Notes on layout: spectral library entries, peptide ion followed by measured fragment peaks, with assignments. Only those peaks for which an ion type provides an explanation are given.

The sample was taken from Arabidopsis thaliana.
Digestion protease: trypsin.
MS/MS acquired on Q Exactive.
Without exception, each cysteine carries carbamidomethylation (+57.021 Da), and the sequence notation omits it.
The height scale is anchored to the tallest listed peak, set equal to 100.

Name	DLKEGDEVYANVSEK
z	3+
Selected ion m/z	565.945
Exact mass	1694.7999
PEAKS
129.103 / 51 = y1-H2O
130.088 / 16 = y1-NH3
136.077 / 100 = Y immonium
147.114 / 29 = y1
186.089 / 8 = internal-AN
186.124 / 12 = internal-NV-CO
201.125 / 35 = a2
207.115 / 13 = internal-YA-CO
214.119 / 8 = internal-NV
229.120 / 7 = b2
235.110 / 9 = internal-YA
258.146 / 8 = y2-H2O
276.159 / 7 = y2
339.203 / 6 = b3-H2O
349.151 / 11 = internal-YAN
363.190 / 41 = y3
428.254 / 6 = internal-LKEG
430.196 / 8 = internal-KEGD
462.259 / 11 = y4
486.257 / 8 = b4
576.302 / 33 = y5
630.315 / 7 = y6-NH3
640.296 / 8 = b6-H2O
647.342 / 63 = y6
658.307 / 34 = b6
769.339 / 13 = b7-H2O
787.352 / 36 = b7
810.405 / 71 = y7
868.412 / 7 = b8-H2O
886.418 / 16 = b8
909.473 / 6 = y8
Certainty: 99%